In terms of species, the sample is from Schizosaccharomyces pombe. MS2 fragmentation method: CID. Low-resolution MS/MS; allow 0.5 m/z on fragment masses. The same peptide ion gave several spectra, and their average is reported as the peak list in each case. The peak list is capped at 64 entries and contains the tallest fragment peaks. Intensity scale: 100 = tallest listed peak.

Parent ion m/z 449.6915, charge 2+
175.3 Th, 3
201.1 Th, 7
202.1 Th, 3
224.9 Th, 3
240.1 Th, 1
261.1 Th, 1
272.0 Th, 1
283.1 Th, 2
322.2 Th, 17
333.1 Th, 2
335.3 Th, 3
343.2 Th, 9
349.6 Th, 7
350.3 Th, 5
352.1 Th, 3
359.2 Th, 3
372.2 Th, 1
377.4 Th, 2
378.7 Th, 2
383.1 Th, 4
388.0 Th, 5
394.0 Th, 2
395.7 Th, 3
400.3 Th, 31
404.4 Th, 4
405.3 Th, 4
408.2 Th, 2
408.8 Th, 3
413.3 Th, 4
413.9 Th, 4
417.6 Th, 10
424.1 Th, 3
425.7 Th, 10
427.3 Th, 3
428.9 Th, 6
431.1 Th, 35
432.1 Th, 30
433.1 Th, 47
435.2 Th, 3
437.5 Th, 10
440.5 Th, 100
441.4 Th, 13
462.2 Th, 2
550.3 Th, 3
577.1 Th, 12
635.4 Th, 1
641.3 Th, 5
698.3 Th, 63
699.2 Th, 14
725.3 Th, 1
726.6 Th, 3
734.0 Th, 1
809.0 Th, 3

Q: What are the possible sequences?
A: {"VTGGM[Oxidation]DM[Oxidation]R": "99%"}

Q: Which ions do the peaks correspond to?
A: 175.3 (y1), 201.1 (b2), 322.2 (y2), 400.3 (y7++), 440.5 (precursor-H2O++), 462.2 (b5), 577.1 (b6), 641.3 (y5), 698.3 (y6), 699.2 (y6 13C)

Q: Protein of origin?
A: Translation initiation factor eIF2B subunit beta (tif222, Q9UT76), residues 163 to 170.